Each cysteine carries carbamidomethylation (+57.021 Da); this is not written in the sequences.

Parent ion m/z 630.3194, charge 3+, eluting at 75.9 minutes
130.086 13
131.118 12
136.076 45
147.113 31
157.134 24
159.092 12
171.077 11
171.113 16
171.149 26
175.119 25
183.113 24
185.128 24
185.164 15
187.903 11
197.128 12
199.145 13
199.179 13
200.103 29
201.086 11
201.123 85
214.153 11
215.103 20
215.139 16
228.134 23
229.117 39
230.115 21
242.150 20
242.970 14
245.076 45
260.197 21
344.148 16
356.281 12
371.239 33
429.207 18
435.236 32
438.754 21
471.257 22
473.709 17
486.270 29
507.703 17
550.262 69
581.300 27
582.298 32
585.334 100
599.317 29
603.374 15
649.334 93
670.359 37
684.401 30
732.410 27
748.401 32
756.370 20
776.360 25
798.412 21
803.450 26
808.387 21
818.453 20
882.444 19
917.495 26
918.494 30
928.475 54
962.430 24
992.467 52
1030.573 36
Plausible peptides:
1. LQQTQAQVDEVVDIM(+15.99)R - very high
Precursor error: +0.2 ppm
Share of listed intensity explained: 44%
Bond coverage: 11 of 15
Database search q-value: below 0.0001
Protein match: Vesicle-associated membrane protein 2 (Vamp2, P63044)
Residues: 32-47
Observed mass: 1887.936 Da
Stretches of unproven order: L1-Q2, Q3-T4, D9-E10, I14-M15
Matched peaks: 175.119 = y1, 214.153 = a2, 242.150 = b2, 344.148 = internal-VDE, 371.239 = y3-CH4SO, 429.207 = internal-QTQA, 435.236 = y3, 471.257 = b4, 486.270 = y4-CH4SO, 550.262 = y4, 581.300 = b5-H2O, 582.298 = b5-NH3, 585.334 = y5-CH4SO, 599.317 = b5, 649.334 = y5, 670.359 = b6, 684.401 = y6-CH4SO, 748.401 = y6, 798.412 = b7, 928.475 = y8-CH4SO, 992.467 = y8

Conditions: The specimen is from Mus musculus. Sample conditions: material: retina; genotype: Pde6b rd10 homozygous; health: retinitis pigmentosa model; time: postnatal day 38; setting: dark rearing to postnatal day 28, then cyclic light rearing for 9 days; sex: female. Proteins were subjected to digestion with trypsin. Fragmentation by HCD; spectra measured on Q Exactive.